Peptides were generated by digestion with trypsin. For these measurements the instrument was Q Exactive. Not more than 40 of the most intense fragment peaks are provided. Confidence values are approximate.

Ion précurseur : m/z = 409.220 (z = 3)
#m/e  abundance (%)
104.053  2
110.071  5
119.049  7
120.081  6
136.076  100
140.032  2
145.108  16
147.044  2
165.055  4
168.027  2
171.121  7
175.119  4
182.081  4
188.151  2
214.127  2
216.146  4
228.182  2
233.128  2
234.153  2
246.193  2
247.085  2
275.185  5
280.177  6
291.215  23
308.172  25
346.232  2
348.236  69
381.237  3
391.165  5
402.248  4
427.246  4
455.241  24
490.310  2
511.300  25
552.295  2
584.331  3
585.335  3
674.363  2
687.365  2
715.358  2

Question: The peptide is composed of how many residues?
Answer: Residues: 7.

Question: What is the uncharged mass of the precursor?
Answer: 1224.638 Da = 3 × (m/z − 1.00728).

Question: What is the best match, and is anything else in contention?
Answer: (+144.10)-YFPYYGK(+144.10) - 0.99

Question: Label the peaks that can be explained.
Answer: 291.22 -> y(1), 348.24 -> y(2), 511.30 -> y(3), 674.36 -> y(4), 308.17 -> b(1), 455.24 -> b(2), 552.30 -> b(3), 715.36 -> b(4), 280.18 -> a(1), 427.25 -> a(2), 687.37 -> a(4), 120.08 -> immonium F, 136.08 -> immonium Y, 145.11 -> intact tag

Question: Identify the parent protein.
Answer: Sodium/potassium-transporting ATPase subunit beta-2 (Atp1b2, P14231), residues 227 to 233 (other genes whose proteins hold it: 2).

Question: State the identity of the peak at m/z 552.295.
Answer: At m/z 552.295 the ion is b(3), which denotes the first 3 residues (YFP), charge 1+.